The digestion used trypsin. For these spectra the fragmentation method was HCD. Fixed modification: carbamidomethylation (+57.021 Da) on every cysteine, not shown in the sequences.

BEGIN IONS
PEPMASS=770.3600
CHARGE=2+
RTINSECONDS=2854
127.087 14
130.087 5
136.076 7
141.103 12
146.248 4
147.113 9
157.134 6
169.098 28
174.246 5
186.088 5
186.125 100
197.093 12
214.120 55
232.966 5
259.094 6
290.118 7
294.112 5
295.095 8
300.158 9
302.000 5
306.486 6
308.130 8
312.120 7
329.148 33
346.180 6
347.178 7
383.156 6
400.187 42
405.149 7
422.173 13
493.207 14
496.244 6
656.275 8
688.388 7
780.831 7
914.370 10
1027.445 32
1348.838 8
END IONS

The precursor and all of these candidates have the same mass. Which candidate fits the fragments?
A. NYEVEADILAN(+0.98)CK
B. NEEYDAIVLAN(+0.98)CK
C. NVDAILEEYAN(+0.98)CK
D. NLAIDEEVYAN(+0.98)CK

C, sequence NVDAILEEYAN(+0.98)CK.

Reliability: 0.99
Annotated peaks: 147.113 -> y1, 422.173 -> y3, 493.207 -> y4, 656.275 -> y5, 914.370 -> y7, 1027.445 -> y8, 214.120 -> b2, 329.148 -> b3, 400.187 -> b4, 130.087 -> y1-17, 290.118 -> y2-17, 405.149 -> y3-17, 197.093 -> b2-17, 312.120 -> b3-17, 383.156 -> b4-17, 496.244 -> b5-17, 186.125 -> a2, 259.094 -> internal EE, 300.158 -> internal DAI, 136.076 -> immonium Y